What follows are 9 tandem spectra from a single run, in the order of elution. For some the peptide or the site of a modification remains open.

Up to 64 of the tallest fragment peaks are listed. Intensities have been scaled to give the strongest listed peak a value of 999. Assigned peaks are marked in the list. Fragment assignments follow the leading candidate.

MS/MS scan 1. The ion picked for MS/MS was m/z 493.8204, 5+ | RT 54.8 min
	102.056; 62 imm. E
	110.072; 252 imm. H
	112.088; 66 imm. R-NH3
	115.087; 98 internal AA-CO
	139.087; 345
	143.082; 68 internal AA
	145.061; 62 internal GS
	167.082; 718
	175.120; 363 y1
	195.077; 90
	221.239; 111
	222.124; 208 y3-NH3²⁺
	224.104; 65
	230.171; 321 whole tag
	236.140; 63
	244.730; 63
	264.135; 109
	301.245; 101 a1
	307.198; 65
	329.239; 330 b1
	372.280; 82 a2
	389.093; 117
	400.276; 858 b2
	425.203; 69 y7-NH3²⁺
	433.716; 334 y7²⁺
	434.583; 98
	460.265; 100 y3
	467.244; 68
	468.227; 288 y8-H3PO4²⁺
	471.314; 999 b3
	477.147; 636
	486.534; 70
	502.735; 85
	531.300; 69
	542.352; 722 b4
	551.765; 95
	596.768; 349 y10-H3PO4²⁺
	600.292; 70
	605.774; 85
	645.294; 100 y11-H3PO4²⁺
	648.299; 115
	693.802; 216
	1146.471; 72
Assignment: [TMT6plex]-VAAAAGSGPS[Phospho]PPC[Carbamidomethyl]S[Phospho]PGHDRER
Confidence in the match: leaning, 80%
Runners-up: [TMT6plex]-VAAAAGS[Phospho]GPSPPC[Carbamidomethyl]S[Phospho]PGHDRER, doubtful, 20%
The doubt is over which residue is modified.

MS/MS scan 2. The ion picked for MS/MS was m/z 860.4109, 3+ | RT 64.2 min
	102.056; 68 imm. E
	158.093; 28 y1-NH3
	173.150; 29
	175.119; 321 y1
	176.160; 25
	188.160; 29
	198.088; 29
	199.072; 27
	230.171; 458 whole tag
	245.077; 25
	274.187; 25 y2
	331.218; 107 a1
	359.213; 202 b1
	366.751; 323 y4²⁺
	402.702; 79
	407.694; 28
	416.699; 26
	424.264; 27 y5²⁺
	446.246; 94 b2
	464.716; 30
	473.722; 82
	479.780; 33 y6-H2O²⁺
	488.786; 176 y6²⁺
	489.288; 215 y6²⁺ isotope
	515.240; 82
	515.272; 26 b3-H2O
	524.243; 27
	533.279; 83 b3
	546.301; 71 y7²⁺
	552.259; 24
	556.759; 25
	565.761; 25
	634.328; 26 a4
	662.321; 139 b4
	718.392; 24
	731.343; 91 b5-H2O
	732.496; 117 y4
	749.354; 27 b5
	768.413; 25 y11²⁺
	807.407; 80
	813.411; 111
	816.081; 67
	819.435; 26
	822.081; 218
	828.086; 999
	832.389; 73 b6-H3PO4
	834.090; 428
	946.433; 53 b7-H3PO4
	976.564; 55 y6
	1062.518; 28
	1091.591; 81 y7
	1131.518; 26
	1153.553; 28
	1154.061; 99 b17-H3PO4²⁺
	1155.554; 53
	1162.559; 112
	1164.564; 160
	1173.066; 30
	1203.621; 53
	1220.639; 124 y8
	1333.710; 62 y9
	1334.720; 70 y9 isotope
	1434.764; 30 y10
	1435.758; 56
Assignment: [TMT6plex]-ESSEST[Phospho]NTTIEDEDTK[TMT6plex]VR
Confidence in the match: fairly confident, 85%
Runners-up: [TMT6plex]-ESSES[Phospho]TNTTIEDEDTK[TMT6plex]VR, doubtful, 15%
The doubt is over which residue is modified.
Elemental formula: C96[13C]8H174N25[15N]2O46P
Bond coverage: 15 of 17

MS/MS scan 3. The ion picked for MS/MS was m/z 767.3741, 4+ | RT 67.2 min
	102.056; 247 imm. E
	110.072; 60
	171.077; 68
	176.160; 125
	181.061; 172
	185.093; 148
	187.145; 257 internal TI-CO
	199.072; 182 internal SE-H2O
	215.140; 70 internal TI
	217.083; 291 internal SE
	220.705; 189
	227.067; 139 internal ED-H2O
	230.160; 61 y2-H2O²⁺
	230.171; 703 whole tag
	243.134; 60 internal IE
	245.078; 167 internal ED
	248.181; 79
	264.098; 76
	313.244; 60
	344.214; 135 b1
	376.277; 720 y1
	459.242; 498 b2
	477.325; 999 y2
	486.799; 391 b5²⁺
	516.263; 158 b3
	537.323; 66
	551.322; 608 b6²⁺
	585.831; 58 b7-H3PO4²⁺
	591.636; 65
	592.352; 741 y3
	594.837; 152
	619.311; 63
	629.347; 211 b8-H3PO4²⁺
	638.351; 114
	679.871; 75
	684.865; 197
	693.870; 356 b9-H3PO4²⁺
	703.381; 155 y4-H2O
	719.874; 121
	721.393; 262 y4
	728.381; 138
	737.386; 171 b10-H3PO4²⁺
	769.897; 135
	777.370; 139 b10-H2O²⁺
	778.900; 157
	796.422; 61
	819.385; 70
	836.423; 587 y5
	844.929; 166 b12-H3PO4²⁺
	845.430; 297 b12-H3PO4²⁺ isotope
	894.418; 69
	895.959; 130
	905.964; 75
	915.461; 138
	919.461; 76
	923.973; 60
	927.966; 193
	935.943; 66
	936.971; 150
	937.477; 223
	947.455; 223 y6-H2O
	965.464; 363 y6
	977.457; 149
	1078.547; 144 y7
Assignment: [TMT6plex]-NDGVK[TMT6plex]ES[Phospho]SESTNTTIEDEDTK[TMT6plex]
Confidence in the match: tentative, 45%
Runners-up: [TMT6plex]-NDGVK[TMT6plex]ESS[Phospho]ESTNTTIEDEDTK[TMT6plex], tentative, 45%; [TMT6plex]-NDGVK[TMT6plex]ESSES[Phospho]TNTTIEDEDTK[TMT6plex], doubtful, 5%
The doubt is over which residue is modified.

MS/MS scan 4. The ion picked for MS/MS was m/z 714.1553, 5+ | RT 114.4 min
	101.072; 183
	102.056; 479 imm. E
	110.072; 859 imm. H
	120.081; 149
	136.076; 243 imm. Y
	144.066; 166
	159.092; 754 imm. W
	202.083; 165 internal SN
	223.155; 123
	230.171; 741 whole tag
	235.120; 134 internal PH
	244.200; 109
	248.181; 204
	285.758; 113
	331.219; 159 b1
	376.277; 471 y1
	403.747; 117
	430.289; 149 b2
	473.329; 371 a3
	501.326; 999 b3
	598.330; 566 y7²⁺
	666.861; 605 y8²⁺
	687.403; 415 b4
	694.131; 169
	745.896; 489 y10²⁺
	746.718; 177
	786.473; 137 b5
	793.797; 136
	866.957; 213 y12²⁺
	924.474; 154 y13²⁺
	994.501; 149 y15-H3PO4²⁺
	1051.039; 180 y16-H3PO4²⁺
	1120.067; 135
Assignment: [TMT6plex]-TVAWVSNM[Oxidation]PHLS[Phospho]ADIESAHIEREEYK[TMT6plex]
Confidence in the match: fairly confident, 85%
Runners-up: [TMT6plex]-TVAWVS[Phospho]NM[Oxidation]PHLSADIESAHIEREEYK[TMT6plex], doubtful, 15%
The doubt is over which residue is modified.
Elemental formula: C148[13C]8H243N38[15N]2O51PS
Bond coverage: 11 of 25

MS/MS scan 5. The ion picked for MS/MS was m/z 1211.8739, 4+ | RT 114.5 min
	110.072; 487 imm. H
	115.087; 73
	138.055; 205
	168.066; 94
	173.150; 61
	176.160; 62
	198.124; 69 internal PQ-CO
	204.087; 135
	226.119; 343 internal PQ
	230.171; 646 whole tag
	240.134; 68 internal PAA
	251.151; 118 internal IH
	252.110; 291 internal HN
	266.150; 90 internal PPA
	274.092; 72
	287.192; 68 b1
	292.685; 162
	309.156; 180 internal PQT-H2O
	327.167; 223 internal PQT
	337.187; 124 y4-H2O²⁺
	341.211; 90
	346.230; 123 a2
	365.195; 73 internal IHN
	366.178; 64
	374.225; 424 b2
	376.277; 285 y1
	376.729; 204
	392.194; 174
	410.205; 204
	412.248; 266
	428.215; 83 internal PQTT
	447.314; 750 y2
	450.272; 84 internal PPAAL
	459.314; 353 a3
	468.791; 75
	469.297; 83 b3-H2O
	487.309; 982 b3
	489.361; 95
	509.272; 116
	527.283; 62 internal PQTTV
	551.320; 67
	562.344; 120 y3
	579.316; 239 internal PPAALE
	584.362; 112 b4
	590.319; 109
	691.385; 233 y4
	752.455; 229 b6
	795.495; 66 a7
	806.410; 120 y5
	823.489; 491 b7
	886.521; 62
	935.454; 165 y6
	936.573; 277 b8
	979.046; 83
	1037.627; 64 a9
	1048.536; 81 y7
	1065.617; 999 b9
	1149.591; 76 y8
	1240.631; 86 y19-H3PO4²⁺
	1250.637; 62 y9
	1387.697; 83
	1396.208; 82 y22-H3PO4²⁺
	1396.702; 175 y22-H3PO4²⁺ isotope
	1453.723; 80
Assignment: [TMT6plex]-GSLPPAALEPQTTVIHNPVDGIK[TMT6plex]ES[Phospho]SDSTNTTIEDEDAK[TMT6plex]
Confidence in the match: doubtful, 25%
Runners-up: [TMT6plex]-GSLPPAALEPQTTVIHNPVDGIK[TMT6plex]ESSDS[Phospho]TNTTIEDEDAK[TMT6plex], doubtful, 25%; [TMT6plex]-GSLPPAALEPQTTVIHNPVDGIK[TMT6plex]ESS[Phospho]DSTNTTIEDEDAK[TMT6plex], doubtful, 25%; [TMT6plex]-GSLPPAALEPQTTVIHNPVDGIK[TMT6plex]ESSDST[Phospho]NTTIEDEDAK[TMT6plex], doubtful, 15%
The doubt is over which residue is modified.

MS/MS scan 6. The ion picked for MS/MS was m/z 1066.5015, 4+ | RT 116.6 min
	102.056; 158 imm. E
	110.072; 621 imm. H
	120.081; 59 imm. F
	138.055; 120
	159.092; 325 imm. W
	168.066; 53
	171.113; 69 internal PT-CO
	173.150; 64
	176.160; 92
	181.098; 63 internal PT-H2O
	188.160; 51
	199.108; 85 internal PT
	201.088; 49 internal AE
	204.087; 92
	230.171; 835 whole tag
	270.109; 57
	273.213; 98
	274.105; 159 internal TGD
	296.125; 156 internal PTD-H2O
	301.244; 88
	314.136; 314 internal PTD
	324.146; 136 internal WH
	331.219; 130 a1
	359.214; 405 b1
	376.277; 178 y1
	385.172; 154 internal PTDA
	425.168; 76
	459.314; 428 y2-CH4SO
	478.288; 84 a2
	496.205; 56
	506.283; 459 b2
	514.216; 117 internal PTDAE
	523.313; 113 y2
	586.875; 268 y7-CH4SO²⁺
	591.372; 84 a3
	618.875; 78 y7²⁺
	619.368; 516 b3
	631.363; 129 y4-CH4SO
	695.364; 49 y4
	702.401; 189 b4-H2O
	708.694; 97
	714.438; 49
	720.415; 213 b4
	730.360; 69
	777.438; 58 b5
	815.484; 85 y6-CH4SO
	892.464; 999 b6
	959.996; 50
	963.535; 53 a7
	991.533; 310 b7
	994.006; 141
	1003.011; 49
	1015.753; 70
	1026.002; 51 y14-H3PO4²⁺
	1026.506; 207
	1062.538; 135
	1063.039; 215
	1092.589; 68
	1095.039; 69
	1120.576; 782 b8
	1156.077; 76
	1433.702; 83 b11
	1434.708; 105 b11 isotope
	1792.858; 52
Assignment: [TMT6plex]-EFITGDVEPTDAESAWHS[Phospho]ENEEEDK[TMT6plex]LAGDM[Oxidation]K[TMT6plex]
Confidence in the match: leaning, 75%
Runners-up: [TMT6plex]-EFITGDVEPTDAES[Phospho]AWHSENEEEDK[TMT6plex]LAGDM[Oxidation]K[TMT6plex], doubtful, 15%
The doubt is over which residue is modified.

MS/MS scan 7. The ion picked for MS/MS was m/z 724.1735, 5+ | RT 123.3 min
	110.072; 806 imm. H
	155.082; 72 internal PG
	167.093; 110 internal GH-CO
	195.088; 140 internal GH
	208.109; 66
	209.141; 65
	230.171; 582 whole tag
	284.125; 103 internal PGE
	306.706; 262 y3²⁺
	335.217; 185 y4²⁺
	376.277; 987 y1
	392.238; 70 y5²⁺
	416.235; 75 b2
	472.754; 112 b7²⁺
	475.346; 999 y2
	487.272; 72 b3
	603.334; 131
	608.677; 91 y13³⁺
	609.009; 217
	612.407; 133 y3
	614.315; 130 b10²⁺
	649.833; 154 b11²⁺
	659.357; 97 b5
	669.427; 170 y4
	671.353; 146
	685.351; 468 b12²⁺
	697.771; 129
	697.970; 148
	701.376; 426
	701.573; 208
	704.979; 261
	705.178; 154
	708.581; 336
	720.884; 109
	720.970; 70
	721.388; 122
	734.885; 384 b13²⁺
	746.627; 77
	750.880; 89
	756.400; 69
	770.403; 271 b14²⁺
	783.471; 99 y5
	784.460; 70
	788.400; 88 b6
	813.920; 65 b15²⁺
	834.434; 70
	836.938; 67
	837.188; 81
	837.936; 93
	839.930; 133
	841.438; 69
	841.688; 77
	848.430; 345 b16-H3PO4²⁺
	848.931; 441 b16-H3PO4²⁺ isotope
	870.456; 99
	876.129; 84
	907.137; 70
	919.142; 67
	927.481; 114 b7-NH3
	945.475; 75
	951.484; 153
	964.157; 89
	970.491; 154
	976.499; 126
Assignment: [TMT6plex]-GEATAERPGEAAVASS[Phospho]PSK[TMT6plex]ANGQENGHVK[TMT6plex]
Confidence in the match: fairly confident, 90%
Elemental formula: C140[13C]12H250N42[15N]3O54P
Bond coverage: 17 of 28

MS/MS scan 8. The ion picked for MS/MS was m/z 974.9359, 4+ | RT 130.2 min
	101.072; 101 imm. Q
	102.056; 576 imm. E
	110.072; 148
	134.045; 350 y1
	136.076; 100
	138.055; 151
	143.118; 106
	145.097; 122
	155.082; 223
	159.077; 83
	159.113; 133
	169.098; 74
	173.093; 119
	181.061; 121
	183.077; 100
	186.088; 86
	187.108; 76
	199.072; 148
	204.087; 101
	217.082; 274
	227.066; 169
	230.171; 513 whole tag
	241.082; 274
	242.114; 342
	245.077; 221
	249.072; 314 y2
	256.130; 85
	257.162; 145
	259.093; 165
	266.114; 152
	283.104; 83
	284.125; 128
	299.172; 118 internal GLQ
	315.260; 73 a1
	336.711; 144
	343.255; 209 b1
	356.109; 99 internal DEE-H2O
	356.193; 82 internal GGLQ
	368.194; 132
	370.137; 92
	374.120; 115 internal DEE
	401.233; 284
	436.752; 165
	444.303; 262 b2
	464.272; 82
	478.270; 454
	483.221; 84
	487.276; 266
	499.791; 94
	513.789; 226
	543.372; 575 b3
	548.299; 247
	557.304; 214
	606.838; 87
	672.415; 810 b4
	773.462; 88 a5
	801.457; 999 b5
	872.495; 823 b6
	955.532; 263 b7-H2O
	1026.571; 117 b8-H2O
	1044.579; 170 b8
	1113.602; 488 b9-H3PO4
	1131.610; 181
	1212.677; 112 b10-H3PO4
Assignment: [TMT6plex]-LTVEEATAS[Phospho]VSEGGGLQGISM[Oxidation]K[TMT6plex]DSDEEDEEDD
Confidence in the match: tentative, 40%
Runners-up: [TMT6plex]-LTVEEATASVS[Phospho]EGGGLQGISM[Oxidation]K[TMT6plex]DSDEEDEEDD, doubtful, 15%; [TMT6plex]-LTVEEATASVSEGGGLQGISM[Oxidation]K[TMT6plex]DS[Phospho]DEEDEEDD, doubtful, 15%; [TMT6plex]-LTVEEATASVSEGGGLQGIS[Phospho]M[Oxidation]K[TMT6plex]DSDEEDEEDD, doubtful, 15%
The doubt is over which residue is modified.

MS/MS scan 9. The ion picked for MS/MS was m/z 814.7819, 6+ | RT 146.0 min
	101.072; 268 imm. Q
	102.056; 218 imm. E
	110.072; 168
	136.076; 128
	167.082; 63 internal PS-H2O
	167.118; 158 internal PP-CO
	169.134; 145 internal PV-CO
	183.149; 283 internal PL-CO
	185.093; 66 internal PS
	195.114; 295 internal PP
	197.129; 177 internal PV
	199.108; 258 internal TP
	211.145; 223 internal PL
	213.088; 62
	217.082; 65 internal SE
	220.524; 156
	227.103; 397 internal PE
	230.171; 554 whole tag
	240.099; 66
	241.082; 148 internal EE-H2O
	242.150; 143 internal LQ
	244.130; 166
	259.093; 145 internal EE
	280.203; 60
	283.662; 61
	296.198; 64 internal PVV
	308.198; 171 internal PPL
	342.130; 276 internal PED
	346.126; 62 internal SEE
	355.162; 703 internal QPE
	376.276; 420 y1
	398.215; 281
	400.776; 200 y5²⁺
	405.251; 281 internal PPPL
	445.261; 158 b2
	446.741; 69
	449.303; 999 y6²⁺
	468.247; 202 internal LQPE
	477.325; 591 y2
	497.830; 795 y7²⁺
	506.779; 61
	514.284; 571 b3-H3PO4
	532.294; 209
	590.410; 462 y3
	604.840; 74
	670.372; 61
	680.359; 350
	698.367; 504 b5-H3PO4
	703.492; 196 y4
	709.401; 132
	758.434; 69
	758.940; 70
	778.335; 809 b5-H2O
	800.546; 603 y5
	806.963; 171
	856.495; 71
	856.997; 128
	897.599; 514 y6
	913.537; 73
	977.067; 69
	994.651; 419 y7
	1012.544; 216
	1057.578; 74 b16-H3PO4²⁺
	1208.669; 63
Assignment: [TMT6plex]-SQS[Phospho]PSPPPLPEDLEK[TMT6plex]APVVLQPEQIVSEEETPPPLLTK[TMT6plex]
Confidence in the match: tentative, 55%
Runners-up: [TMT6plex]-SQSPS[Phospho]PPPLPEDLEK[TMT6plex]APVVLQPEQIVSEEETPPPLLTK[TMT6plex], doubtful, 35%
The doubt is over which residue is modified.

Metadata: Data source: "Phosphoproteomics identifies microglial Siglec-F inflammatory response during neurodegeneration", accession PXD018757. The sample is from Mus musculus. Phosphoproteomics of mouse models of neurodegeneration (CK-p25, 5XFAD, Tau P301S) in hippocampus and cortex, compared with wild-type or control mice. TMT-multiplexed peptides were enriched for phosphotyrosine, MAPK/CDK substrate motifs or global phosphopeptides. Sample conditions: method: TMT labelled, phosphopeptide enrichment, LC-MS/MS. Proteins were digested with trypsin. The peptide ions were fragmented by HCD.